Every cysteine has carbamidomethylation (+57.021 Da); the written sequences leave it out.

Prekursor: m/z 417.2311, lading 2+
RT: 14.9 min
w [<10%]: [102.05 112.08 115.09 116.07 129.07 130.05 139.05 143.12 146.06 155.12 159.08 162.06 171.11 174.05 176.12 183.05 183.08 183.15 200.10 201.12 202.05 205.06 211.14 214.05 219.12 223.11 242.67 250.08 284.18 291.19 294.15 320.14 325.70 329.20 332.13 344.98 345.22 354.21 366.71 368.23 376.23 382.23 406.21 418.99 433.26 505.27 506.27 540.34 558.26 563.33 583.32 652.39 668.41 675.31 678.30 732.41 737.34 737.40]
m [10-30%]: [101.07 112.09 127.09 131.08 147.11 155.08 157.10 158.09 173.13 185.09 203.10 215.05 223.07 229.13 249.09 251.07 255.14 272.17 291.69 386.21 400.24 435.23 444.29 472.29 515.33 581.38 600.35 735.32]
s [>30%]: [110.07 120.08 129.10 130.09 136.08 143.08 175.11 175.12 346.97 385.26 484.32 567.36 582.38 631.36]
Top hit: TTM[Oxidation]VPLR
Probability correct: 98%
Modified residues: oxidation on M3 | Formula: C35H64N10O11S | Share of listed intensity explained: 32% | Source protein: Immunoglobulin J chain (Jchain, P01592) | Specificity: one end was not made by the enzyme
Identified fragments: {"112.09": "imm. R-NH3", "158.09": "y1-NH3", "175.11": "a2", "175.12": "y1", "185.09": "b2-H2O", "203.10": "b2", "242.67": "y4 2+", "332.13": "b3-H2O", "366.71": "y6 2+", "368.23": "y3-NH3", "385.26": "y3", "484.32": "y4", "567.36": "y5-CH4SO", "631.36": "y5", "668.41": "y6-CH4SO", "732.41": "y6"}

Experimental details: The specimen is from Mus musculus. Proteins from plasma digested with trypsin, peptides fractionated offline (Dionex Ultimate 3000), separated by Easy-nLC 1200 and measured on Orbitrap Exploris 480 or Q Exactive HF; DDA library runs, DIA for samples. Experimental condition: material: blood plasma. Protease for the digest: trypsin. Fragmentation method: HCD.